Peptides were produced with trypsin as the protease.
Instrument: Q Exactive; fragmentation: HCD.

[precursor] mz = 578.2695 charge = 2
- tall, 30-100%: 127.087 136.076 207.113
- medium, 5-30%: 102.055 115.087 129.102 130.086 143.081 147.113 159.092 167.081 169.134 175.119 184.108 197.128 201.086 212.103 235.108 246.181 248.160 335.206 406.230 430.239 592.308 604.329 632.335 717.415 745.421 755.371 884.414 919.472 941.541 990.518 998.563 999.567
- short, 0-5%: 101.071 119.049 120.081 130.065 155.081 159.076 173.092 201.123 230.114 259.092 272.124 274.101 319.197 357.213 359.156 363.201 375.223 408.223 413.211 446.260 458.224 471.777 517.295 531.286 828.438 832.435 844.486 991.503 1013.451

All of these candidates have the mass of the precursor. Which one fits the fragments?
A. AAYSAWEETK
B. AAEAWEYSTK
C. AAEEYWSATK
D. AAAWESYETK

C, sequence AAEEYWSATK. Matched b and y ions by option: 4 for A, 6 for B, 10 for C and 4 for D.

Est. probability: 99%
Assigned peaks: imm(E) at 102.06, a2+ at 115.09, y1-H2O+ at 129.10, y1-NH3+ at 130.09, imm(Y) at 136.08, b2+ at 143.08, y1+ at 147.11, imm(W) at 159.09, y2+ at 248.16, b3+ at 272.12, y3+ at 319.20, y4+ at 406.23, y5+ at 592.31, y6+ at 755.37, y7+ at 884.41, y8+ at 1013.45